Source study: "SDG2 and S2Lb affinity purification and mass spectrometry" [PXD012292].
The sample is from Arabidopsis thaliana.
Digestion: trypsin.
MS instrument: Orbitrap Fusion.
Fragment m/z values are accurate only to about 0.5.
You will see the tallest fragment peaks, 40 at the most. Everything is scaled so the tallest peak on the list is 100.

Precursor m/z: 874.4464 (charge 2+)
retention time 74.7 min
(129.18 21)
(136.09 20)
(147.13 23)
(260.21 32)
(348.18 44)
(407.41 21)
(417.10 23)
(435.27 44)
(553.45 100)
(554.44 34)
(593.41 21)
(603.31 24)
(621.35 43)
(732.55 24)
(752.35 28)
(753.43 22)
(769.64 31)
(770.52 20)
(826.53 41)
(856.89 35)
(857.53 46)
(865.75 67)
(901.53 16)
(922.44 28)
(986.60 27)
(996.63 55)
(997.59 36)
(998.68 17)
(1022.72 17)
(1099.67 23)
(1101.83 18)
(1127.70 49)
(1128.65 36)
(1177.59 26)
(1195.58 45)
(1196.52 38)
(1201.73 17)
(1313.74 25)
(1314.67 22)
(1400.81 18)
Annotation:
  129.18 y1-H2O
  147.13 y1
  260.21 y2
  348.18 b3
  407.41 a4
  417.10 b4-H2O
  435.27 b4
  553.45 y5
  554.44 y5 M+1
  593.41 a5
  603.31 b5-H2O
  621.35 b5
  752.35 b6
  769.64 y7 or y14++
  826.53 y8
  865.75 p-H2O++
  922.44 b8
  996.63 y10
  997.59 y10 M+1
  1127.70 y11
  1128.65 y11 M+1
  1177.59 b11-H2O
  1195.58 b11
  1196.52 b11 M+1
  1313.74 y12
  1314.67 y12 M+1
  1400.81 y13
Best match: (pyro)-QVHSWMGLGSEPPVIK 99%
Mods: cyclisation to pyroglutamate on the N-terminus | Chemical formula: C80H122N20O22S | Theoretical neutral mass: 1746.8763 Da | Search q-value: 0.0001 | Order not shown by the fragments: Q1-H3, G7-L8, G9-E11, P12-V14